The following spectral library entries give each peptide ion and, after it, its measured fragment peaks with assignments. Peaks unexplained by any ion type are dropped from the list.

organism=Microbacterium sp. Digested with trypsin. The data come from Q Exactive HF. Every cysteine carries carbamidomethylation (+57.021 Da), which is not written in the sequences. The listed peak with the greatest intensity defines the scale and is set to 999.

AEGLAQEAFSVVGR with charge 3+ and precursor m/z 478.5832
101.071 [247] imm(Q)
102.055 [340] imm(E)
112.087 [68] imm(R-NH3)
120.081 [999] imm(F)
143.118 [192] int GL-CO
158.092 [145] y1-NH3
171.113 [72] int GL
173.093 [309] a2
175.119 [485] y1
200.103 [49] int AQ
201.087 [178] b2
232.140 [160] y2
240.098 [67] b3-H2O
258.108 [53] b3
314.183 [50] y3-NH3
331.210 [344] y3
430.276 [89] y4
517.313 [363] y5
664.378 [277] y6
735.414 [70] y7
Match confidence: secure

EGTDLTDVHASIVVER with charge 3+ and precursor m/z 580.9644
158.093 [49] y1-NH3
159.077 [63] a2
169.061 [380] b2-H2O
175.120 [595] y1
187.072 [140] b2
187.144 [73] int LT-CO
199.072 [53] int TD-H2O
201.123 [339] int SI
209.104 [138] int HA
209.139 [58] int VH-CO
215.139 [53] int LT
217.083 [249] int TD
229.117 [221] int DL
237.135 [235] int VH
270.109 [311] b3-H2O
304.161 [56] y2
308.171 [53] int VHA
312.155 [112] int TDL-H2O
330.167 [112] int TDL
352.162 [65] int DVH
385.136 [564] b4-H2O
403.231 [134] y3
453.210 [174] int TDVH
484.288 [46] y4-H2O
502.298 [330] y4
615.387 [118] y5
702.415 [671] y6
773.454 [999] y7
910.512 [556] y8
1009.576 [124] y9
1124.609 [44] y10
Match confidence: secure

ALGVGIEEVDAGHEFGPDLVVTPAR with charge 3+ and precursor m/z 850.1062
175.118 [233] y1
185.128 [805] b2
214.119 [155] y4-NH3^2+
242.150 [999] b3
300.157 [141] int GIE
343.207 [240] y3
444.255 [240] y4
543.324 [232] y5
642.394 [149] y6
755.469 [248] y7
967.569 [150] y9
1024.575 [617] y10
1171.648 [493] y11
1300.705 [218] y12
1437.733 [158] y13
1494.753 [220] y14
1680.837 [172] y16
Match confidence: secure

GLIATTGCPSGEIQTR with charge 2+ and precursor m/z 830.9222
143.118 [114] a2
171.113 [152] b2
173.092 [42] int AT
175.120 [165] y1
276.167 [59] y2
284.196 [383] b3
355.235 [49] b4
517.312 [62] y4
539.326 [41] b6-H2O
703.372 [65] y6
790.409 [45] y7
887.459 [999] y8
1047.489 [135] y9
1104.514 [542] y10
1205.561 [476] y11
1306.604 [318] y12
1377.652 [234] y13
Match confidence: secure